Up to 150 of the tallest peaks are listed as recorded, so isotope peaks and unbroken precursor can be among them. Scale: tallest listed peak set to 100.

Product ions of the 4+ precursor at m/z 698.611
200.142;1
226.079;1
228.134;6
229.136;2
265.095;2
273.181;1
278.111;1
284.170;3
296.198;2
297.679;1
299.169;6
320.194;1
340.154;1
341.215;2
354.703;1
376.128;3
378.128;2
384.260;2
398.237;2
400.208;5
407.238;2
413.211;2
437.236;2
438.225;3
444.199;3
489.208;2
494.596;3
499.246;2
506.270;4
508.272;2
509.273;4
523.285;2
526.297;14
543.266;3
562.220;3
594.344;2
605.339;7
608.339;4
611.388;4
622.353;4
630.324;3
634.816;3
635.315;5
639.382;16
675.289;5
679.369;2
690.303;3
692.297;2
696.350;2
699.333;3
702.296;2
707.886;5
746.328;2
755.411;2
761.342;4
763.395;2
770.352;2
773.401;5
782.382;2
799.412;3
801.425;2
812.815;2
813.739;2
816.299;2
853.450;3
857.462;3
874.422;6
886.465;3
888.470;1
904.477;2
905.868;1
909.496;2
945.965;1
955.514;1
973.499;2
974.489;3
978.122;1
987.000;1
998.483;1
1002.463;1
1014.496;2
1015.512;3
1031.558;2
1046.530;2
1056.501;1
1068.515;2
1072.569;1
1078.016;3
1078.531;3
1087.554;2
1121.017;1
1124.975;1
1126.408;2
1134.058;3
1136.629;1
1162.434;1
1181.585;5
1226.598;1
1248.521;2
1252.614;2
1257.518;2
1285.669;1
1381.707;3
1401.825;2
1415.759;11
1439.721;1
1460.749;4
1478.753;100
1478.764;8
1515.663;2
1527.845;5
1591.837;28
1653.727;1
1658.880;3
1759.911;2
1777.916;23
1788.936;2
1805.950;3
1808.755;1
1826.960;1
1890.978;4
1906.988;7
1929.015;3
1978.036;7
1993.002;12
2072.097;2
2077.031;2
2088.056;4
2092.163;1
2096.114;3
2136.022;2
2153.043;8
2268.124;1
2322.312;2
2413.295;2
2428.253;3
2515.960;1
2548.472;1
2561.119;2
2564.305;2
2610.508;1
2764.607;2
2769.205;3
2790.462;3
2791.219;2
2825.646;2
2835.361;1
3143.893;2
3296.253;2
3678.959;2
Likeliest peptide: VQINAIC(+57.02)SQWLPISHAVLAM(+15.99)VC(+57.02)HK (prob. 0.99)
Backbone bonds with an ion: 18 of 23; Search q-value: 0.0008; Species: Mus musculus; Order not shown by the fragments: V1-Q2, N4-A5, S8-Q9, H15-A16, H23-K24
What each peak is:
200.14 → a2
228.13 → b2
229.14 → b2+i
284.17 → y2
299.17 → internal INA
341.22 → b3
376.13 → internal C(+57.02)SQ
438.23 → b4-17
444.20 → y3
489.21 → internal IC(+57.02)SQ
506.27 → internal PISHA
509.27 → b5-17
526.30 → b5
543.27 → y4
605.34 → internal PISHAV
611.39 → a6
622.35 → b6-17
634.82 → y11^2
639.38 → b6
690.30 → y5
761.34 → y6
782.38 → b7-17
799.41 → b7
874.42 → y7
909.50 → y8-64
973.50 → y8
1014.50 → b9
1068.52 → y18-17^2
1181.59 → y10
1381.71 → y12
1460.75 → y13-18
1478.76 → y13
1527.85 → y14-64
1591.84 → y14
1759.91 → y15-18
1777.92 → y15
1929.02 → y17-64
1993.00 → y17
2136.02 → y18-17
2153.04 → y18
2564.31 → y22

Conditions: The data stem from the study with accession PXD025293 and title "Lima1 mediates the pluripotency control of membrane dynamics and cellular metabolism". Taxon: Mus musculus. The digest was prepared with trypsin. The mass spectrometer used for acquisition was timsTOF Pro. Where isotope peaks gave a fragment's charge, it was converted to its singly charged m/z.